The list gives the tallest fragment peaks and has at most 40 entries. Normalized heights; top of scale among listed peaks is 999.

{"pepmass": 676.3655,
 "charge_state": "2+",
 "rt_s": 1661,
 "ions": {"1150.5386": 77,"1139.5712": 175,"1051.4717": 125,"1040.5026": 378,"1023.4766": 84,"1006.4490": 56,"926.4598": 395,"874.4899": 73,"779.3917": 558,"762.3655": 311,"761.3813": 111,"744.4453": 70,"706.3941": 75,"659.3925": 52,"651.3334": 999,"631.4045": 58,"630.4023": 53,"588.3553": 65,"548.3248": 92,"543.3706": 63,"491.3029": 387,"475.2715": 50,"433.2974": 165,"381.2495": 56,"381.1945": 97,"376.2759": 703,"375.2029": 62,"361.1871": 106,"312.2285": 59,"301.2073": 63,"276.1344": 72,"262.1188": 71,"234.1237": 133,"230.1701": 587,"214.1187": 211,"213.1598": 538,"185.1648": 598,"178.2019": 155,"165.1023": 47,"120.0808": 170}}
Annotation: imm. F 120.0808, a2 185.1648, b2 213.1598, int. VN 214.1187, whole tag 230.1701, int. NF-CO 234.1237, int. NF 262.1188, int. FQ 276.1344, b3 312.2285, int. VNF 361.1871, y1 376.2759, y4-H2O^2 381.1945, y2 491.3029, y3 651.3334, y4-H2O 761.3813, y4-NH3 762.3655, y4 779.3917, y5 926.4598, y6-NH3 1023.4766, y6 1040.5026, y7 1139.5712
Best candidate: LVVNFQC(cam)DK(tmt) - 99%
PTMs: carbamidomethylation on C7 and a TMT 6/10/11-plex tag on K9 | Elemental formula: C57[13C]4H99N14[15N]O17S | Mass error: -0.3 ppm | From protein: Protein-glutamine gamma-glutamyltransferase 2 (Tgm2, P21981) | Species: Mus musculus | Measured neutral mass: 1350.716 Da

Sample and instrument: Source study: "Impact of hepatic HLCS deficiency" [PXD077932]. The specimen is from Mus musculus. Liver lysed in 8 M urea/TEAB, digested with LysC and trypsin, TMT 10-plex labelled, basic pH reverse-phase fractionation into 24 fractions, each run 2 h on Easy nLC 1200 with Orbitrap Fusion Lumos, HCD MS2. Sample conditions: run type: fraction series; material: liver; genotype: Hlcs floxed; time: 24 h fasted; tmt mix: eGFP-injected control and iCre-injected Hlcs liver knockout; fraction: 1. Digestion was done with trypsin. Run on Orbitrap Fusion Lumos, fragmented with HCD.